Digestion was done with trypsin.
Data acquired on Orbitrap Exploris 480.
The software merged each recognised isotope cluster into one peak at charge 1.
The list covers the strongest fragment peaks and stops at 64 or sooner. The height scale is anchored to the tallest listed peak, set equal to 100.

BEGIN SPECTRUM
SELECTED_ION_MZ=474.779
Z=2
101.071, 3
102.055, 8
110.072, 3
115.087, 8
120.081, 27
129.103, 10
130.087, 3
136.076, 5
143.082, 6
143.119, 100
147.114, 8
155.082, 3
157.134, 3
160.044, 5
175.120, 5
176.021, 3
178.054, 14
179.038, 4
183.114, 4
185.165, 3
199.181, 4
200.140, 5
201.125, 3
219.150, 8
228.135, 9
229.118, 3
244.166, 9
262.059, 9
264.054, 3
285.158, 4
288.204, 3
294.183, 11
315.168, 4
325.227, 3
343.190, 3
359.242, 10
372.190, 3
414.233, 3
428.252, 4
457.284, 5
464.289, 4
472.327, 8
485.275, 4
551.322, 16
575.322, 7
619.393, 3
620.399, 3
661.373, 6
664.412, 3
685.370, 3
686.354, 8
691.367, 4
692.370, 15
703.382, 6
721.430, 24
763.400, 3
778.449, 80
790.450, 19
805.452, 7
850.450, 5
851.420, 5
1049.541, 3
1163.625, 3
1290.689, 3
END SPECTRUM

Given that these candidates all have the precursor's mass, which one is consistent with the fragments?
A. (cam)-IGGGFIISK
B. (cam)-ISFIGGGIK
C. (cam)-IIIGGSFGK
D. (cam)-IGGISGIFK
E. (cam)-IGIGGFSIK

The answer is D.

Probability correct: 85%
Labelled peaks:
120.08  imm F
129.10  y1-H2O
130.09  y1-NH3
143.12  a1
147.11  y1
183.11  int IS-H2O
200.14  a2
201.13  int IS
228.14  b2
285.16  b3
294.18  y2
315.17  int GGIS
464.29  y4
485.28  b5
551.32  y5
664.41  y6
721.43  y7
778.45  y8